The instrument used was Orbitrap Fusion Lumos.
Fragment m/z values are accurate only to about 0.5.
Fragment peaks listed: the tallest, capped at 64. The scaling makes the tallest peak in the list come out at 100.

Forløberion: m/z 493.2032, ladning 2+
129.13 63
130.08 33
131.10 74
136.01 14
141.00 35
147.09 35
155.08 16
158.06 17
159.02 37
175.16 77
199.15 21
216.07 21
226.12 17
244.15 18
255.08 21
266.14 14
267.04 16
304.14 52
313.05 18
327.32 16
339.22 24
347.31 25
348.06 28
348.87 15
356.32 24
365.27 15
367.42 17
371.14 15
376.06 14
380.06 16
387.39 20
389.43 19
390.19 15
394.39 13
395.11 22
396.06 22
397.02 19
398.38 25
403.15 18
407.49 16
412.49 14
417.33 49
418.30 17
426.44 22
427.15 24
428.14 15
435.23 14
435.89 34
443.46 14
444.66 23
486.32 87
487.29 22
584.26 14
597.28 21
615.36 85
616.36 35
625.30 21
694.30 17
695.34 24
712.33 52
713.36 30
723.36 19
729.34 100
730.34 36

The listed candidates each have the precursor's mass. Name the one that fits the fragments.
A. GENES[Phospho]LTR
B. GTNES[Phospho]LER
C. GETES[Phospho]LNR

Candidate B. Matching b and y ions: 3 for A, 6 for B and 3 for C.

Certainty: near certain
Assignments:
131.10  a2
141.00  b2-18
159.02  b2
175.16  y1
255.08  b3-18
304.14  y2
417.33  y3
418.30  y3 iso1
486.32  y4-98
487.29  y4-98 iso1
584.26  y4 or b6-98
615.36  y5-98
616.36  y5-98 iso1
729.34  y6-98
730.34  y6-98 iso1